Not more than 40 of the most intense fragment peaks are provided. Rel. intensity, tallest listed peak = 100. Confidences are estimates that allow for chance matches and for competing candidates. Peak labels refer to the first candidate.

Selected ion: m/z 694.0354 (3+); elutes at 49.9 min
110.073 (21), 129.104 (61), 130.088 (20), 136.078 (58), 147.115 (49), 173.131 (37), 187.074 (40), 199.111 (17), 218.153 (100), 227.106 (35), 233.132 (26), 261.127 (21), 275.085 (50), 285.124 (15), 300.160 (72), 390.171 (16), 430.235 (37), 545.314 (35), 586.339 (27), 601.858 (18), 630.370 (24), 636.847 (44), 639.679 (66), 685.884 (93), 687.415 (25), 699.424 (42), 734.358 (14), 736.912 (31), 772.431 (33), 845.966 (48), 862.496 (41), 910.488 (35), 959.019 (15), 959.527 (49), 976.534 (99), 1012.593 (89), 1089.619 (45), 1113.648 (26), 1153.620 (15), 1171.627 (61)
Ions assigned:
| m/z | ion |
|---|---|
| 147.12 | y1 +K |
| 687.42 | y6 |
| 736.91 | y13^2 |
| 772.43 | y14^2 +A |
| 845.97 | y15^2 +F |
| 910.49 | y16^2 +E |
| 959.02 | y17^2 +P |
| 639.68 | y17^3 |
| 261.13 | b2 +YP |
| 390.17 | b3 +E |
| 129.10 | y1-H2O |
| 130.09 | y1-NH3 |
| 233.13 | a2 |
| 136.08 | imm Y |
Peptide candidates: {"YPEFATEEGQLKGIEQLK": "99%"}
Calculated monoisotopic mass: 2079.0524 Da
Backbone bonds with an ion: 7 of 17
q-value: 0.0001
Precursor neutral mass: 2079.084 Da
Looks chimeric with: EGLLNYLRPDAK, charge 2, m/z 694.89; its peaks: b2 187.07, y2 218.15, b3 300.16, y4 430.24, y5 586.34, y6 699.42, y7 862.50, y8 976.53, y9 1089.62, b10 1171.63

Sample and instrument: Proteins were cut into peptides with trypsin. Precursors were fragmented using HCD; instrument: Q Exactive HF-X.